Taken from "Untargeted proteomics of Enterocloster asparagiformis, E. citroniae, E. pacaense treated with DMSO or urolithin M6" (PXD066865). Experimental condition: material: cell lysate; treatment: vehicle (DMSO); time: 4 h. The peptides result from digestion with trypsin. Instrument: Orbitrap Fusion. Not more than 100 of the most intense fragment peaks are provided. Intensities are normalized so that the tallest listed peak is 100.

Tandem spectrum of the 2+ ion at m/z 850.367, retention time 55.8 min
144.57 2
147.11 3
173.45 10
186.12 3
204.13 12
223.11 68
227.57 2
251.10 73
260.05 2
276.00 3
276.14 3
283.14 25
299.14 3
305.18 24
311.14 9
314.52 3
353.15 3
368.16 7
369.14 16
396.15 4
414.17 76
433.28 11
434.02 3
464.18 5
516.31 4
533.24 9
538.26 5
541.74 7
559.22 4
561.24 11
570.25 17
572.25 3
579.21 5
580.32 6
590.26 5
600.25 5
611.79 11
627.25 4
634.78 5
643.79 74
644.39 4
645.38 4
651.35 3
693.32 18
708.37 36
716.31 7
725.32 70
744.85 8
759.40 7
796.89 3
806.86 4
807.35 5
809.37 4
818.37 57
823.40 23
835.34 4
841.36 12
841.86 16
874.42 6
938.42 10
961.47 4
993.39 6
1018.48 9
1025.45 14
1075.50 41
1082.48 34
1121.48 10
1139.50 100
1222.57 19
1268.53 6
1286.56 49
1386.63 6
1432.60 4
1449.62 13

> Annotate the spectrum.
y1 (147.11), y2-H2O (186.12), y2 (204.13), a2 (223.11), b2 (251.10), internal-M[Oxidation]K (276.14), internal-YF-CO (283.14), y3 (305.18), internal-YF (311.14), internal-YFG (368.16), b3-H2O (396.15), b3 (414.17), y4 (433.28), y5-CH4SO (516.31), a4 (533.24), y12-CH4SO(2+) (538.26), y11(2+) (541.74), b4 (561.24), y12(2+) (570.25), y5 (580.32), b5-H2O (600.25), y13-CH4SO(2+) (611.79), y13-H2O(2+) (634.78), y13(2+) (643.79), y6 (651.35), y14-CH4SO(2+) (693.32), y7 (708.37), y14-H2O(2+) (716.31), y14(2+) (725.32), y8-CH4SO (759.40), y15(2+) (806.86), precursor-CH4SO(2+) (818.37), y8 (823.40), precursor-H2O(2+) (841.36), precursor-NH3(2+) (841.86), y9-CH4SO (874.42), y9 (938.42), y11-CH4SO (1018.48), y10 (1025.45), y12-CH4SO (1075.50), y11 (1082.48), y12-H2O (1121.48), y12 (1139.50), y13-CH4SO (1222.57), y13 (1286.56), y14-NH3 (1432.60), y14 (1449.62)

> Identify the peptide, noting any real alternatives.
1. SYYFGGSDDGAM[Oxidation]KTGK (very strong, 99%)

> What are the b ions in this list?
b2, b3 and b4.

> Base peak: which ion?
At m/z 1139.50: y12, corresponding to the last 12 residues (GGSDDGAMKTGK), charge 1+.

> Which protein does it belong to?
Cell wall-binding repeat protein (CLOSTASPAR_01069, C0CVR6, [Clostridium] asparagiforme), residues 369 to 384; number of other genes with the same peptide: 1.